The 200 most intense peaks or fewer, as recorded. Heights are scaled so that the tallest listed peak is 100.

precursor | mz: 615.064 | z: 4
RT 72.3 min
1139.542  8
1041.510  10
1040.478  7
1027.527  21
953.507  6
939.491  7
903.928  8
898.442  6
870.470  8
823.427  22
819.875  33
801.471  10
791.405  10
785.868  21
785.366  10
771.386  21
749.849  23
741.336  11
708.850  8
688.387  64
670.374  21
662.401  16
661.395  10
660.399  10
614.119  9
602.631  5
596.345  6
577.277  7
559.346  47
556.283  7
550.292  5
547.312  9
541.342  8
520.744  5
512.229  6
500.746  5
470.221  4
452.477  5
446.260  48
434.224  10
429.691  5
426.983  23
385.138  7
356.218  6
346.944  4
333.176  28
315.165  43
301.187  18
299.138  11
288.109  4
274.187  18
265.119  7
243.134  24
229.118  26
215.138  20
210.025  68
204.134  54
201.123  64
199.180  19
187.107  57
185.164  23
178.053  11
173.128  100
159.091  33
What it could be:
- WGTEDKVSHVSTGGGASLELLEGK - good, 90%
Modifications: none
Matched intensity: 59%
Bonds covered: 10 of 23
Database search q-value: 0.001
Precursor neutral mass: 2456.227 Da
Order taken from the database: W1-H9, S11-G15, G23-K24
Annotation:
* 173.13 = int SL-28
* 201.12 = int SL
* 688.39 = y6
* 187.11 = y2-17
* 204.13 = y2
* 446.26 = y4
* 559.35 = y5
* 315.17 = y3-18
* 159.09 = W immonium
* 819.88 = b17-18^2+
* 333.18 = y3
* 243.13 = int LE
* 749.85 = b15^2+
* 670.37 = y6-18
* 215.14 = int LE-28
* 741.34 = b15-17^2+
* 785.37 = b16^2+
* 801.47 = y7
* 1139.54 = b10
* 1040.48 = b9
* 512.23 = b9-17^2+
* 356.22 = int LEL
* 520.74 = b9^2+

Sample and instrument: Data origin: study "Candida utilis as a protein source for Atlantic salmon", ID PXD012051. Taxon: Salmo salar. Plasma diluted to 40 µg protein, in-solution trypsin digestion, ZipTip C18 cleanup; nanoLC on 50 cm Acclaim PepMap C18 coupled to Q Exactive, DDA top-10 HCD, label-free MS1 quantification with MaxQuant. Conditions of this sample: material: blood plasma. The protease here was trypsin. Measured on Q Exactive.